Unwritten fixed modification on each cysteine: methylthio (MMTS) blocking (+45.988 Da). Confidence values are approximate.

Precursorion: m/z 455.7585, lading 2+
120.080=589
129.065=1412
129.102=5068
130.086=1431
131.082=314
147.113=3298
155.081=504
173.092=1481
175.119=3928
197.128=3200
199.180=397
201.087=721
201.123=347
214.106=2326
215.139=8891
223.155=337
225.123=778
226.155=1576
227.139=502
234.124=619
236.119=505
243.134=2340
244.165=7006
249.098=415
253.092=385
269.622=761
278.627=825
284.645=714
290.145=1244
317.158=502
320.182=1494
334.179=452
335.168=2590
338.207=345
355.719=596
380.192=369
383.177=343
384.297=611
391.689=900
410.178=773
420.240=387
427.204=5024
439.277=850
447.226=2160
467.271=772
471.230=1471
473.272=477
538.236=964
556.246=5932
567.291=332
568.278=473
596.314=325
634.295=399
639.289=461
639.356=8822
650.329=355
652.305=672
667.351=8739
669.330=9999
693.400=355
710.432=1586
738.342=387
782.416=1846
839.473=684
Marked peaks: 639.36 a6 | 667.35 b6 | 244.17 y2 | 129.10 y1-H2O | 147.11 y1 | 710.43 y6 | 226.16 y2-H2O | 173.09 a2 | 471.23 b4 | 130.09 y1-NH3 | 467.27 int. NRPV | 201.09 b2 | 284.65 b5++ | 839.47 y7 | 355.72 y6++ | 236.12 b4++ | 227.14 y2-NH3 | 568.28 b5 | 334.18 b6++ | 420.24 y7++ | 693.40 y6-NH3 | 650.33 b6-NH3
Likeliest peptide: AENRPVPK
Confidence: 0.99
Molecular formula: C39H67N13O12
Precursor mass error: -0.8 ppm
Share of listed intensity explained: 41%
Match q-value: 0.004
Protein: Glycosyltransferase (AXG93_2415s1120, A0A176VVU5)
Precursor neutral mass: 909.502 Da
Termini: one end was not made by the enzyme

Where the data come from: Species: Marchantia polymorpha. The digest was prepared with trypsin. Mass spectrometer: Orbitrap Exploris 480. Fragmentation method: HCD.